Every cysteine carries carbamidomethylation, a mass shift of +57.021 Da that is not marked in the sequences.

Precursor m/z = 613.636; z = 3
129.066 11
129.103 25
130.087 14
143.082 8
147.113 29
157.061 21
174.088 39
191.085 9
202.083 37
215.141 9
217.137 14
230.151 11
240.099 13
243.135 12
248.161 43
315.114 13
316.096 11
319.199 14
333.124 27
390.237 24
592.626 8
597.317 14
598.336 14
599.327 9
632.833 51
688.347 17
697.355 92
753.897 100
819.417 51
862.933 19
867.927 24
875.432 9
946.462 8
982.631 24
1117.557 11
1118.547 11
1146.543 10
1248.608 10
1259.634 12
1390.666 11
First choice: NSMLEAIEREFEAATK
Reliability: very high, 99%
Mods: none
Molecular formula: C78H127N21O28S
Share of listed intensity explained: 74%
Bonds covered: 10 of 15
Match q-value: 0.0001
Precursor neutral mass: 1837.886 Da
Identified fragments: y1 = 147.113 | y2 = 248.161 | y3 = 319.199 | y4 = 390.237 | y10++ = 597.317 | y11++ = 632.833 | y12++ = 697.355 | y13++ = 753.897 | y14++ = 819.417 | y15++ = 862.933 | b2 = 202.083 | b3 = 333.124 | y1-H2O = 129.103 | y1-NH3 = 130.087 | y2-H2O = 230.151 | y12-H2O++ = 688.347 | b3-H2O = 315.114 | b3-NH3 = 316.096 | a2 = 174.088 | internal-AA = 143.082 | internal-LE-CO = 215.141 | internal-LE = 243.135

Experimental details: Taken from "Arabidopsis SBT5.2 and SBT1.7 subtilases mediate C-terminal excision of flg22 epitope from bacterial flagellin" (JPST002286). The study sought Arabidopsis apoplastic proteases that cleave bacterial flagellin at the C-terminus of the flg22 epitope. Proteins secreted into submerged culture medium were separated by native two-dimensional electrophoresis, active gel pieces were found with a fluorescence-quenching substrate and identified by in-gel digestion proteomics. Flagellin digests made with medium from wild-type and subtilase mutant plants were compared, and the leaf apoplast proteome was compared with the submerged culture medium proteome. Sample details: organism: Arabidopsis thaliana; strain: Columbia; material: submerged culture medium; genotype: wild type; medium: B5 liquid medium with 1% sucrose; extract: Lys-C/trypsin digest. The protease used was trypsin. How were the spectra acquired? On Q Exactive, using HCD.